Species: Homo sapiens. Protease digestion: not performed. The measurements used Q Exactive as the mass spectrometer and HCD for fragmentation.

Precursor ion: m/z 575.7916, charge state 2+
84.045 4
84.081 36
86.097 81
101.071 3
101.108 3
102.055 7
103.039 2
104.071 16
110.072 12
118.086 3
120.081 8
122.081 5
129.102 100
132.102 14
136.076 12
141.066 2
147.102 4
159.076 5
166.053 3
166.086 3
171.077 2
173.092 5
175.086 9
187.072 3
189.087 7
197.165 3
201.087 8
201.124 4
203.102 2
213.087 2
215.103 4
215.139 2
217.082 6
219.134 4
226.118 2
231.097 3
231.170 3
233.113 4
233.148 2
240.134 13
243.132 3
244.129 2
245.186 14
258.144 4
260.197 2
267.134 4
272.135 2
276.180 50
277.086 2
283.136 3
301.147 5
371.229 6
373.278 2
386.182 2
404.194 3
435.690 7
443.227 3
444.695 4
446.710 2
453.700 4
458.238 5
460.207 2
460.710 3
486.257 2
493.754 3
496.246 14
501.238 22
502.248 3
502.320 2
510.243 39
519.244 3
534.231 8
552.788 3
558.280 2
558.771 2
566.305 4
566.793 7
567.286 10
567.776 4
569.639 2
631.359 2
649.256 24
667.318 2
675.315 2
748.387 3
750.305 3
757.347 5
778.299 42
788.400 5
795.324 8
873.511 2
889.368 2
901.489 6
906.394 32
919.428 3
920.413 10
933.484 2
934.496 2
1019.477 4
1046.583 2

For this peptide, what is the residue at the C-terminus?
L/I = leucine or isoleucine.

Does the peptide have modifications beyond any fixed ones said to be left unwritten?
Nope.

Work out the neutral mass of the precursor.
1149.569 Da, from (m/z − 1.00728) × 2.

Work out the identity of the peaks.
132.102 y1+ +L; 245.186 y2+ +I; 373.278 y3+ +K; 502.320 y4+ +E; 272.135 b2+ +RD; 534.231 b4+ +FD; 649.256 b5+ +D; 778.299 b6+ +E; 906.394 b7+ +K; 453.700 b7++; 1019.477 b8+ +I; 510.243 b8++; 889.368 b7-NH3+; 444.695 b7-H2O++; 501.238 b8-H2O++; 750.305 a6+; 371.229 internal EKI; 486.257 internal DEKI; 84.045 imm. E-H2O; 84.081 imm. K-NH3; 86.097 imm. L/I; 101.108 imm. K; 102.055 imm. E; 120.081 imm. F

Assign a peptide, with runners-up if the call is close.
RDFDDEKIL [very high, 99%]

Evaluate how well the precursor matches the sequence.
The deviation from the calculated m/z of 575.7906 is +1.8 ppm.

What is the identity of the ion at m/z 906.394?
The signal at m/z 906.394 corresponds to b7+, namely the first 7 residues (RDFDDEK), charge 1+.